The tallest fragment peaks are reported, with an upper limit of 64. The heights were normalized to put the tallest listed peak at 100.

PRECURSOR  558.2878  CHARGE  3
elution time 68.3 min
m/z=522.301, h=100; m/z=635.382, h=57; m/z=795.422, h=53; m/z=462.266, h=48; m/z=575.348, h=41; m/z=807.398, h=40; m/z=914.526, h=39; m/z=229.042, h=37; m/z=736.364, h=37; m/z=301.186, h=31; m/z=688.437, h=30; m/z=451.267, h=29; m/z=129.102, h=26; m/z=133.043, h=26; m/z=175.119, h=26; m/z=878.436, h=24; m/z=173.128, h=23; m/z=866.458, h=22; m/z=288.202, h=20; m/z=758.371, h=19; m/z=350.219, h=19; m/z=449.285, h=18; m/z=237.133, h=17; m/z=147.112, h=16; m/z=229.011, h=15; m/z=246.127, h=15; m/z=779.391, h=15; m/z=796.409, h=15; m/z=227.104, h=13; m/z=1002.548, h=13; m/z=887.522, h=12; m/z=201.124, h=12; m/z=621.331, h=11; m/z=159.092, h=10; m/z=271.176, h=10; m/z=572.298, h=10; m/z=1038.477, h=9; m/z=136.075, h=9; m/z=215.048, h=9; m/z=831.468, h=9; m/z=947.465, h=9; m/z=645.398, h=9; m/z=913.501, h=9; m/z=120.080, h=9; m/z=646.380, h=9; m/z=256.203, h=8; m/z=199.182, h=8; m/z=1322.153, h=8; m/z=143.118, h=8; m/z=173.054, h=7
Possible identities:
1. VHLVGDDAAC(cam)IAYIR, probability 0.99
Modified residues: carbamidomethylation on C10 | Monoisotopic mass: 1671.8403 Da | Mass error: +0.8 ppm | Matched intensity: 50% | Bond coverage: 12 of 14 | From protein: Calcium/calmodulin-dependent protein kinase type II subunit delta (CAMK2D, Q13557) | Taxon: Homo sapiens | Measured neutral mass: 1671.842 Da
Fragment matches: {"175.119": "y1", "288.202": "y2", "451.267": "y3", "522.301": "y4", "635.382": "y5", "795.422": "y6", "866.458": "y7", "237.133": "b2", "350.219": "b3", "449.285": "b4", "621.331": "b6", "736.364": "b7", "807.398": "b8", "878.436": "b9", "1038.477": "b10", "271.176": "y2-17", "173.054": "internal GD", "133.043": "imm(C(cam))", "136.075": "imm(Y)"}

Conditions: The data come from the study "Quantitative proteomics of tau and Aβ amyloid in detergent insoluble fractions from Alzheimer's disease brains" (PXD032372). Sample: Homo sapiens. Experimental condition: material: frontal cortex; clinical group: Alzheimer's disease. The peptides result from digestion with trypsin. The spectra come from Orbitrap Eclipse, and fragmentation was by HCD.